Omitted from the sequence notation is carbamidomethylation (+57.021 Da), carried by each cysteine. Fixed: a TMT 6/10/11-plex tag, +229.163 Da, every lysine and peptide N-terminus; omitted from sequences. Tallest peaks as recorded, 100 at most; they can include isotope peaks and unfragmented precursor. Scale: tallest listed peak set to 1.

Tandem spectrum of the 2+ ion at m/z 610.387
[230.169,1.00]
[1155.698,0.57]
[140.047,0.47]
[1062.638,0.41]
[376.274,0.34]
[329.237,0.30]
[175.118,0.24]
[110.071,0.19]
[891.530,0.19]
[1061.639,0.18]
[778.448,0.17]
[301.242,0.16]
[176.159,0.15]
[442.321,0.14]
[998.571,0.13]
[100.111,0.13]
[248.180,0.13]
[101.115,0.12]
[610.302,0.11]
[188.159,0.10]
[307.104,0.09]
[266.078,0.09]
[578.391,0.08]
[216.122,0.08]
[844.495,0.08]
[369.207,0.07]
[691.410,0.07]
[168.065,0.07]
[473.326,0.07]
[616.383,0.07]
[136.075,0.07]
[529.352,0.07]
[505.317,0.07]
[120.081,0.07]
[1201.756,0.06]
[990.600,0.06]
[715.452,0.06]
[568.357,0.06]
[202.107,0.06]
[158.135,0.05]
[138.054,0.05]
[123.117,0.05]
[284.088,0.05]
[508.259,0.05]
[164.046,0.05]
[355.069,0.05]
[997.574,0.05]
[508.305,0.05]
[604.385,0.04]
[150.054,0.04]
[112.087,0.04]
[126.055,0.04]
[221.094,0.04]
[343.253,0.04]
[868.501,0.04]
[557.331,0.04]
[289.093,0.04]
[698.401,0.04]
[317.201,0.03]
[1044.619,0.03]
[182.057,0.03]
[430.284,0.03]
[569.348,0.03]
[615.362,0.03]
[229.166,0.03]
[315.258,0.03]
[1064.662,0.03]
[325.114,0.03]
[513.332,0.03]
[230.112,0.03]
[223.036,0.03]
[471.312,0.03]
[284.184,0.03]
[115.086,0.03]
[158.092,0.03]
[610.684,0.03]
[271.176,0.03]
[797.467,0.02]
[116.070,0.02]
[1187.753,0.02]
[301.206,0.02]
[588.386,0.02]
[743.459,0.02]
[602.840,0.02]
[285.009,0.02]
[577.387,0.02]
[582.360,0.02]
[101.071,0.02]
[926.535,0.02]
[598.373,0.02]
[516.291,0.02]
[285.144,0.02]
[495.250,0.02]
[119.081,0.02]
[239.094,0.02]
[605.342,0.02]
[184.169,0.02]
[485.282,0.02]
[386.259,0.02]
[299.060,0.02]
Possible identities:
1. VISSVEK	0.99
Modified residues: only the fixed ones
Formula: C49[13C]8H100N10[15N]2O16
Intensity explained: 33%
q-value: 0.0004
Precursor neutral mass: 1218.759 Da
Order not fixed by the main ion series: none
Fragment annotation: y1 at 376.274, y2 at 505.317, y3 at 604.385, y4 at 691.410, y5 at 778.448, y6 at 891.530, b1 at 329.237, b2 at 442.321, b3 at 529.352, b4 at 616.383, b5 at 715.452, b6 at 844.495, b4-H2O at 598.373, a1 at 301.242, a4 at 588.386, tag ion at 230.169

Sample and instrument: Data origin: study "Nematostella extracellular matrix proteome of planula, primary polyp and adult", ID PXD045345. This one is from Nematostella vectensis. Sample details: material: decellularized mesoglea (extracellular matrix). Digest: trypsin. Spectra were acquired on Q Exactive.